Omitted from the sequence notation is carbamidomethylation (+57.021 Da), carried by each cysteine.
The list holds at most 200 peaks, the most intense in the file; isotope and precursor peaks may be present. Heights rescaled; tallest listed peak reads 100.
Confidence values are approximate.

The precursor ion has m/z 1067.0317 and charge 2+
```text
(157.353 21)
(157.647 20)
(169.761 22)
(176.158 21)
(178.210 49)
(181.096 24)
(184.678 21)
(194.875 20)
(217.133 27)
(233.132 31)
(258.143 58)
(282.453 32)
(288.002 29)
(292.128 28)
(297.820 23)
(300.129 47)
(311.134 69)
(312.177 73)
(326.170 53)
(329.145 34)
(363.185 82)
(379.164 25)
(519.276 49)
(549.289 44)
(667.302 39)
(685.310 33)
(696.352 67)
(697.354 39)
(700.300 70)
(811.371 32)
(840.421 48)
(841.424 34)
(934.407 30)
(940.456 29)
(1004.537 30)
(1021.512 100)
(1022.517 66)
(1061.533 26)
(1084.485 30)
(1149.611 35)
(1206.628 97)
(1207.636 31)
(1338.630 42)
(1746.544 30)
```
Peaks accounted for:
363.185,y3 +SEK
549.289,y5 +SV
696.352,y6 +F
811.371,y7 +D
1021.512,y9 +PI
1149.611,y10 +K
1206.628,y11 +G
329.145,b3 +EAQ
685.310,b6 +ENL
258.143,y2-18
311.134,b3-18
667.302,b6-18
326.170,internal PID
697.354,y6 isotope
1022.517,y9 isotope
1207.636,y11 isotope
Assignment: EAQENLEIGKPIDFSVSEK - high, 99%
Formula: C93H149N23O34
Theoretical neutral mass: 2132.0637 Da
Bond coverage: 9 of 18
Protein: Tetratricopeptide repeat protein (Fjoh_1846, A5FIT8)
Position in protein: 409-427
Order taken from the database: E1-Q3, E4-L6, E7-I8, P11-I12, S15-V16, S17-K19

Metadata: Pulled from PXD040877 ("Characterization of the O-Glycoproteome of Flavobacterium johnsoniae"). The sample derives from Flavobacterium johnsoniae UW101. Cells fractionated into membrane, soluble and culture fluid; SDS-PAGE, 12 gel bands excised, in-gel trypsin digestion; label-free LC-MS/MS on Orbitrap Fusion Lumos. Digestion: trypsin. Instrument used: Orbitrap Fusion Lumos.